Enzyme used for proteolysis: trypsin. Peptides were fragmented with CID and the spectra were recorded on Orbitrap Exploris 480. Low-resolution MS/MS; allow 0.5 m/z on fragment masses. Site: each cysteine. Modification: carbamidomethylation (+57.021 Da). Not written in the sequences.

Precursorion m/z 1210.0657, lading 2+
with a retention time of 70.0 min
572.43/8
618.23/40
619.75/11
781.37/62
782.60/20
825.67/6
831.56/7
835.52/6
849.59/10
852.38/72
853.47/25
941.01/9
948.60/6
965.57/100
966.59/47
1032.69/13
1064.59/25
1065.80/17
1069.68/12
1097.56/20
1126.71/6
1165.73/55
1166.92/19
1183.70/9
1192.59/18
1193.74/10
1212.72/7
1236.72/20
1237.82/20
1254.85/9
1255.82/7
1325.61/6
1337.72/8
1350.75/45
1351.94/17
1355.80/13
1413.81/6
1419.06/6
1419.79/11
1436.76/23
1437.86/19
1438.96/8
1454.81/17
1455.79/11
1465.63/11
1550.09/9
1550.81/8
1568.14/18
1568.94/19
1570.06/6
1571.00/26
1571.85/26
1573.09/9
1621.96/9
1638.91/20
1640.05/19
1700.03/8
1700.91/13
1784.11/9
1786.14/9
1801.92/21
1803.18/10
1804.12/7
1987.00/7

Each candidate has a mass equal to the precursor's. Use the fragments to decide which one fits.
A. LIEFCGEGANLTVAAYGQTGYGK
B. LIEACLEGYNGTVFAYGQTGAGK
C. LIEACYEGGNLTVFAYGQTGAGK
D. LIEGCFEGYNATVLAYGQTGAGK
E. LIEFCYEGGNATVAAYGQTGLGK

Answer: D
b and y ions matched to peaks: 4 for A, 8 for B, 9 for C, 21 for D and 11 for E.

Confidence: 99%
Assignments: 618.23: y7, 781.37: y8, 831.56: b7-18, 835.52: y9-17, 849.59: b7, 852.38: y9, 853.47: y9 iso1, 948.60: y10-17, 965.57: y10, 966.59: y10 iso1, 1032.69: y20^2, 1064.59: y11, 1069.68: b9, 1165.73: y12, 1166.92: y12 iso1, 1183.70: b10, 1236.72: y13, 1254.85: b11, 1255.82: b11 iso1, 1337.72: b12-18, 1350.75: y14, 1351.94: y14 iso1, 1355.80: b12, 1436.76: b13-18, 1437.86: b13-18 iso1, 1454.81: b13, 1455.79: b13 iso1, 1550.81: b14-17, 1571.00: y16, 1571.85: y16 iso1, 1621.96: b15-17, 1638.91: b15, 1640.05: b15 iso1, 1700.03: y17, 1801.92: b16, 1987.00: b18